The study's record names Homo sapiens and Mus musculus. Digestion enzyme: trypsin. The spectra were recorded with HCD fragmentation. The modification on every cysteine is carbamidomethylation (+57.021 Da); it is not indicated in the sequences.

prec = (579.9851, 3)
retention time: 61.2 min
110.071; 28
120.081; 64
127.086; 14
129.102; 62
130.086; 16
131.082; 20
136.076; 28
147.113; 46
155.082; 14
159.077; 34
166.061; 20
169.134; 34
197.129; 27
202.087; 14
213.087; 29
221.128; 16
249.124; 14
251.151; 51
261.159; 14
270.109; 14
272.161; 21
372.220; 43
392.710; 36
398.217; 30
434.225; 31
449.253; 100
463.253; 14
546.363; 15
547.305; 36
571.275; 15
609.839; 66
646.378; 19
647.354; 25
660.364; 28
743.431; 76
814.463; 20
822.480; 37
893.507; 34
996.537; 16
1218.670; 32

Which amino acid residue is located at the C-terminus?
Lysine, K.

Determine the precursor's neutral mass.
Multiplying (m/z − 1.00728) by 3 gives a neutral mass of 1736.933 Da.

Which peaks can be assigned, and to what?
120.08	immonium F
129.10	y1-H2O+
130.09	y1-NH3+
131.08	a2+
147.11	y1+
159.08	b2+
272.16	b3+
546.36	y5+
609.84	y11++
660.36	y12++
822.48	y7+
893.51	y8+
1218.67	y11+

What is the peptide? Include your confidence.
TGLFTPDLAFEATVKK
Reliability: 0.99

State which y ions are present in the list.
y1, y5, y7, y8, y11 and y12.